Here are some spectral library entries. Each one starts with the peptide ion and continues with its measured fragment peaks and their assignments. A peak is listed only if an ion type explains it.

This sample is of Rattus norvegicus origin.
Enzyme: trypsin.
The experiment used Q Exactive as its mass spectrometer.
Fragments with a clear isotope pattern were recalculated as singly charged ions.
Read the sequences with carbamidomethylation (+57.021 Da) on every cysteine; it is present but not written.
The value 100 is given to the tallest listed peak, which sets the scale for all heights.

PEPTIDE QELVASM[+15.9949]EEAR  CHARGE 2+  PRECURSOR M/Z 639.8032
- 101.072 | 21 "a1",
- 102.055 | 12 "imm(E)",
- 175.119 | 14 "y1",
- 230.113 | 35 "a2",
- 240.097 | 55 "b2-H2O",
- 241.081 | 24 "b2-NH3",
- 246.155 | 21 "y2",
- 258.108 | 44 "b2",
- 353.180 | 35 "b3-H2O",
- 354.165 | 21 "b3-NH3",
- 371.190 | 42 "b3",
- 674.308 | 30 "y6-CH4SO",
- 738.303 | 33 "y6",
- 745.346 | 100 "y7-CH4SO",
- 809.346 | 63 "y7",
- 844.415 | 64 "y8-CH4SO",
- 908.416 | 16 "y8",
- 957.499 | 53 "y9-CH4SO",
- 1021.483 | 12 "y9"
Confidence: very high

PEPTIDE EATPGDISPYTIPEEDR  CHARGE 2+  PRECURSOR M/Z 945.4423
- 136.075 | 4 "imm(Y)",
- 173.091 | 7 "a2",
- 175.119 | 21 "y1",
- 183.076 | 3 "b2-H2O",
- 201.087 | 9 "b2",
- 270.107 | 62 "internal PGD",
- 284.124 | 3 "b3-H2O",
- 290.145 | 8 "y2",
- 371.155 | 8 "internal TPGD",
- 383.191 | 9 "internal PGDI",
- 419.190 | 5 "y3",
- 470.224 | 17 "internal PGDIS",
- 553.223 | 3 "b6-H2O",
- 628.260 | 7 "y5-NH3",
- 645.281 | 70 "y5",
- 758.364 | 11 "y6",
- 859.407 | 10 "y7",
- 1022.474 | 5 "y8",
- 1119.530 | 100 "y9",
- 1188.550 | 4 "y10-H2O",
- 1206.562 | 76 "y10",
- 1319.643 | 22 "y11",
- 1491.695 | 6 "y13",
- 1588.747 | 34 "y14"
Confidence: very high

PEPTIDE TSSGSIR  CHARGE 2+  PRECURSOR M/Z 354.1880
- 60.045 | 21 "imm(S)",
- 74.061 | 100 "a1",
- 86.097 | 24 "imm(L/I)",
- 117.066 | 4 "internal SG-CO",
- 127.050 | 3 "internal SG-H2O",
- 145.061 | 9 "internal SG",
- 147.076 | 6 "internal SS-CO",
- 158.092 | 5 "y1-NH3",
- 161.092 | 70 "a2",
- 171.076 | 13 "b2-H2O",
- 173.128 | 4 "internal SI-CO",
- 175.071 | 3 "internal SS",
- 175.119 | 29 "y1",
- 189.087 | 21 "b2",
- 201.123 | 3 "internal SI",
- 207.626 | 3 "y4-H2O++",
- 214.082 | 4 "internal SSG-H2O",
- 232.093 | 7 "internal SSG",
- 258.108 | 3 "b3-H2O",
- 271.176 | 7 "y2-NH3",
- 288.202 | 4 "y2",
- 358.208 | 3 "y3-NH3",
- 375.234 | 11 "y3",
- 432.256 | 34 "y4",
- 501.278 | 13 "y5-H2O",
- 502.261 | 4 "y5-NH3",
- 519.288 | 81 "y5",
- 588.311 | 3 "y6-H2O",
- 606.319 | 28 "y6"
Confidence: very high

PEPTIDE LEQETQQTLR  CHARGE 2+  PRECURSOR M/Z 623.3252
- 86.097 | 61 "imm(L/I)",
- 101.071 | 30 "imm(Q)",
- 102.055 | 10 "imm(E)",
- 158.092 | 30 "y1-NH3",
- 175.119 | 100 "y1",
- 212.101 | 12 "internal TQ-H2O",
- 215.138 | 43 "a2",
- 230.113 | 10 "internal TQ",
- 240.097 | 17 "internal EQ-H2O",
- 243.133 | 22 "b2",
- 258.108 | 12 "internal EQ",
- 271.176 | 18 "y2-NH3",
- 288.202 | 12 "y2",
- 389.248 | 19 "y3",
- 493.253 | 19 "y8-H2O++",
- 517.306 | 13 "y4",
- 645.370 | 13 "y5",
- 746.411 | 30 "y6",
- 857.437 | 9 "y7-H2O",
- 875.462 | 39 "y7",
- 1003.513 | 32 "y8"
Confidence: very high

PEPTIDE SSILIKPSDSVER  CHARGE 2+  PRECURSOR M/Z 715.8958
- 175.071 | 7 "b2",
- 175.118 | 24 "y1",
- 270.145 | 36 "b3-H2O",
- 288.155 | 43 "b3",
- 373.244 | 7 "a4",
- 383.226 | 9 "b4-H2O",
- 395.192 | 5 "y7++",
- 401.238 | 30 "b4",
- 459.235 | 14 "y8++",
- 490.264 | 15 "y4",
- 789.370 | 100 "y7",
- 917.466 | 56 "y8",
- 1030.552 | 32 "y9",
- 1143.630 | 12 "y10"
Confidence: very high